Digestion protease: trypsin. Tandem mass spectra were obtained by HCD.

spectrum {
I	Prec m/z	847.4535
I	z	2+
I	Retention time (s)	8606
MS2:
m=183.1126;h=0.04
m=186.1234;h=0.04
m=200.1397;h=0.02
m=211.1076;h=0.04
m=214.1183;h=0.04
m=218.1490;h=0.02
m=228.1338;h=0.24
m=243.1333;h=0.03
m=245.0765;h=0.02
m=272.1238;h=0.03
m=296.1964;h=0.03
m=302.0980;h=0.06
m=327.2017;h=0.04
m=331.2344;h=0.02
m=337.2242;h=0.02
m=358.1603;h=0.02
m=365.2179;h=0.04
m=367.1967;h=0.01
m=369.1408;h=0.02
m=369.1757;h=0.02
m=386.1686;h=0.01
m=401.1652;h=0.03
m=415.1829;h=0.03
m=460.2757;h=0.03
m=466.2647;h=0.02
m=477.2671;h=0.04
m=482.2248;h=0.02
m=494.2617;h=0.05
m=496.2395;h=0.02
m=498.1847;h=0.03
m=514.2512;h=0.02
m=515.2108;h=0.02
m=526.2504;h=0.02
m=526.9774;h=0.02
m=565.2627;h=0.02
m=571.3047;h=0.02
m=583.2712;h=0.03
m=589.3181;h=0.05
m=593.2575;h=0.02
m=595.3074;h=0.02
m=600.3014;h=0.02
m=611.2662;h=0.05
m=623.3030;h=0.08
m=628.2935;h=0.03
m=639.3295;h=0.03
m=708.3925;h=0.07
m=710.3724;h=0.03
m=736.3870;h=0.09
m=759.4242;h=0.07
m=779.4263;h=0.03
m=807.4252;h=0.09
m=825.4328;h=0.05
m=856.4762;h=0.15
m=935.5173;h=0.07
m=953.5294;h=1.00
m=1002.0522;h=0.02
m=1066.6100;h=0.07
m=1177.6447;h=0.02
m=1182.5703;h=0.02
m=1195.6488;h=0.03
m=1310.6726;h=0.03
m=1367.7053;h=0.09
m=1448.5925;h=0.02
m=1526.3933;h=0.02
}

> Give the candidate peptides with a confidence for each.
{"INVGDELPPGIEELAK": "secure, 99%"}

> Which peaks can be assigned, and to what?
- y9, 953.5294
- b2, 228.1338
- y8, 856.4762
- y13, 1367.7053
- internal PPGIEE, 623.3030
- y7, 759.4242
- y10, 1066.6100
- y9-18, 935.5173
- internal GDE, 302.0980
- internal PPGIE, 494.2617
- y5, 589.3181
- b6-17, 611.2662
- internal NV, 214.1183
- internal NV-28, 186.1234
- b3, 327.2017
- b2-17, 211.1076
- internal LPPG, 365.2179
- y9^2+, 477.2671
- internal GDEL, 415.1829
- internal EL, 243.1333
- internal VGD, 272.1238
- internal VGDE, 401.1652
- b6, 628.2935
- y12, 1310.6726
- internal PGIEEL, 639.3295
- y11, 1195.6488
- y4, 460.2757
- a2, 200.1397
- y2, 218.1490
- y5-18, 571.3047
- y11-18, 1177.6447
- internal DE, 245.0765
- internal DEL, 358.1603
- b5-17, 482.2248
- a6, 600.3014
- internal PGIEE, 526.2504
- y3, 331.2344
- internal NVGD, 386.1686
- b4-17, 367.1967

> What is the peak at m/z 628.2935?
Peak m/z 628.2935 -> b6: the first 6 residues (INVGDE), charge 1+.

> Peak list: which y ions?
y2, y3, y4, y5, y7, y8, y9, y10, y11, y12 and y13.

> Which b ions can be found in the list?
b2, b3 and b6.

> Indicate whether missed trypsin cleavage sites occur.
Missed cleavages: none.